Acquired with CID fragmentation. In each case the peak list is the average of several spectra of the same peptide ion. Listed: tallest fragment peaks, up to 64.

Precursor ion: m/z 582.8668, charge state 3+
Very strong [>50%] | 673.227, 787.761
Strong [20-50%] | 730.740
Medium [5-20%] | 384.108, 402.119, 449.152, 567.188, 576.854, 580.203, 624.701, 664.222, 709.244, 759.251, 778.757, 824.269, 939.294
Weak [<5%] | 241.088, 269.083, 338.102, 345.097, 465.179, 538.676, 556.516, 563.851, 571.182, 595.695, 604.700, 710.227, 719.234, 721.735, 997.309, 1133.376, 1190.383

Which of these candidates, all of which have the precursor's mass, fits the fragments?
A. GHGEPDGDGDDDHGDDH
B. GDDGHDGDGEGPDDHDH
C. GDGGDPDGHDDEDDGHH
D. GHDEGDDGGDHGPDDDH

The peptide is GDGGDPDGHDDEDDGHH (C).

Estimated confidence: 99%
Fragment assignments: y4 (465.179); y5 (580.203); y6 (709.244); y7 (824.269); y8 (939.294); y9++ (538.676); y10 (1133.376); y10++ (567.188); y11++ (624.701); y12++ (673.227); y13++ (730.740); y14++ (759.251); y15++ (787.761); y16+++ (563.851); b5 (402.119); y12-H2O++ (664.222); y13-H2O++ (721.735); y15-H2O++ (778.757); b4-H2O (269.083); b5-H2O (384.108); p-H2O+++ (576.854); int. DGGD (345.097)